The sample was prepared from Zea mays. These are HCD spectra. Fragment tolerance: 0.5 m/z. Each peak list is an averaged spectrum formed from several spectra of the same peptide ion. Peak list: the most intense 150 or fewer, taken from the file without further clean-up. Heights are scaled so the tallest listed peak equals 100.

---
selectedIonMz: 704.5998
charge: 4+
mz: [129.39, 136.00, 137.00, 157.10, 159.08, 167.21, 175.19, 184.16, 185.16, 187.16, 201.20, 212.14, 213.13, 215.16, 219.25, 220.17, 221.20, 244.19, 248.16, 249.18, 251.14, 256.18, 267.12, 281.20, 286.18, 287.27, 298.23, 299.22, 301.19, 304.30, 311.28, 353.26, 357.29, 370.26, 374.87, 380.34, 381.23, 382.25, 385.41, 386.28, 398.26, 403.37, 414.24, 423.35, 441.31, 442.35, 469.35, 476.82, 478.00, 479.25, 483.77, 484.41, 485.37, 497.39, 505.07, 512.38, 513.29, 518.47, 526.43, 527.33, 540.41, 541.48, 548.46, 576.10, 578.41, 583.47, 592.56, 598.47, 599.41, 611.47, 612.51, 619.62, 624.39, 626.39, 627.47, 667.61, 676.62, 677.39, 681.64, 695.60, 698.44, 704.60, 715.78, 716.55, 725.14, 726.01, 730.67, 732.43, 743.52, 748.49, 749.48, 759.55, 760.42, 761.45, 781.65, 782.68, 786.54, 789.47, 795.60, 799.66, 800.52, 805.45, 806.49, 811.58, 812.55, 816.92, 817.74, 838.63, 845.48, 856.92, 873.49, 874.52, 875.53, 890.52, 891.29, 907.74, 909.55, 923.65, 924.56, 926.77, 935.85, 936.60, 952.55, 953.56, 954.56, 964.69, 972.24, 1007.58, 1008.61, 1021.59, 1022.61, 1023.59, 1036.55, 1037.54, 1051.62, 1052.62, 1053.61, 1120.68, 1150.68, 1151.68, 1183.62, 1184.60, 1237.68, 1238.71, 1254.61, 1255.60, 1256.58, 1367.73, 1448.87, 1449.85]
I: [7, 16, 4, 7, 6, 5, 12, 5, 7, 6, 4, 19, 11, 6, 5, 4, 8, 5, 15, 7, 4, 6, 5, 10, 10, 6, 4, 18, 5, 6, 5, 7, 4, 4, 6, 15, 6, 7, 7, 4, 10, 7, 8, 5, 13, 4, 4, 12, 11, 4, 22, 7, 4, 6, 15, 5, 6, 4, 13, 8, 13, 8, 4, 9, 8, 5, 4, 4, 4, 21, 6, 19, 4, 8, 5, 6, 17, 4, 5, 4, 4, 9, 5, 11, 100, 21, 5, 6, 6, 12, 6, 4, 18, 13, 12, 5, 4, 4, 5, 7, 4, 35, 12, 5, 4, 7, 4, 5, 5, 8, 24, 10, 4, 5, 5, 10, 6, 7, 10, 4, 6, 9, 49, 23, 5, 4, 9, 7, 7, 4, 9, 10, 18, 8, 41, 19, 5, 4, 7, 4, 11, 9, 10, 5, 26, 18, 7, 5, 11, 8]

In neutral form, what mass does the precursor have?
The expression (m/z − 1.00728) × 4 evaluates to 2814.370 Da.

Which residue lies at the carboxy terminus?
Arginine, R.

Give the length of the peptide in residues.
24 amino acid residues.

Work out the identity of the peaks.
175.19 y1
304.30 y2
441.31 y3
221.20 y3(2+)
540.41 y4
611.47 y5
748.49 y6
805.45 y7
952.55 y8
476.82 y8(2+)
1051.62 y9
526.43 y9(2+)
1150.68 y10
576.10 y10(2+)
1237.68 y11
619.62 y11(2+)
676.62 y12(2+)
1448.87 y13
725.14 y13(2+)
483.77 y13(3+)
781.65 y14(2+)
890.52 y16(2+)
972.24 y17(2+)
248.16 b2
760.42 b6
873.49 b7
1036.55 b8
1183.62 b9
1254.61 b10
1367.73 b11
442.35 y3 iso1
612.51 y5 iso1
749.48 y6 iso1
806.49 y7 iso1
874.52 b7 iso1
953.56 y8 iso1
1037.54 b8 iso1
1052.62 y9 iso1
1151.68 y10 iso1
1184.60 b9 iso1
1238.71 y11 iso1
1255.60 b10 iso1
1449.85 y13 iso1

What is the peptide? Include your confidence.
SC(+57.02)VFEHIYFALPNSVVFGHAVHER
Certainty: 99%
Next best: -

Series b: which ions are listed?
b2, b6, b7, b8, b9, b10 and b11.

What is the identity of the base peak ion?
The annotation at m/z 725.14 is y13(2+), which stands for the last 13 residues (PNSVVFGHAVHER), charge 2+.